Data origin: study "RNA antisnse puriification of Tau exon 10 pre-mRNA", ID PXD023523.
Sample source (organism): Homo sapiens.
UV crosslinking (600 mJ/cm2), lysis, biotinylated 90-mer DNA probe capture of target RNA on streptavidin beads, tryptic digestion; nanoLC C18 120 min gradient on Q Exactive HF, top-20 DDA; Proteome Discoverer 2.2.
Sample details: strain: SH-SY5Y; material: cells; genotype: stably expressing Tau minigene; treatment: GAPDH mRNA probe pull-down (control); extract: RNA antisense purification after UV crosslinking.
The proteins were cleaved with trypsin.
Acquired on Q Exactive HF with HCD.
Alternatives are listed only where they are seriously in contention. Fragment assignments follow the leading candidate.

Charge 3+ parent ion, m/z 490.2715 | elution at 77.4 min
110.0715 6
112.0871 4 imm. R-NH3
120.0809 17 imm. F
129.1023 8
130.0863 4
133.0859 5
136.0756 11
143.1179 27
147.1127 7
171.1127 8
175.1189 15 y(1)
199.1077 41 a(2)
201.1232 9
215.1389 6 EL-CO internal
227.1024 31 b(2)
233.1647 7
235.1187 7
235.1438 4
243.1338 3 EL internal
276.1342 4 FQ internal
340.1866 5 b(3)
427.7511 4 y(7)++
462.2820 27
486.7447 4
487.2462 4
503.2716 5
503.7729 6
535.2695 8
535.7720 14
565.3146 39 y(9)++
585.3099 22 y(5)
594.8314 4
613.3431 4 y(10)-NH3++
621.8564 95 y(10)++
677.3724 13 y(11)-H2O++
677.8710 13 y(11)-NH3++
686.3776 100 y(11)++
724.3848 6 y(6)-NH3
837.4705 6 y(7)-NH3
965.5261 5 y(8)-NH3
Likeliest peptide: PELFQLRPAQNR
Confidence in the match: secure, 99%
PTMs: none; Chemical formula: C65H105N21O18; Error: -1.3 ppm; Share of listed intensity explained: 71%; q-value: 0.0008; Source protein: Pyruvate carboxylase, mitochondrial (PC, P11498); Residues: 485-496; Species: Homo sapiens; Observed mass: 1467.793 Da; Order not fixed by the main ion series: F4-Q5, L6-R7, P8-N11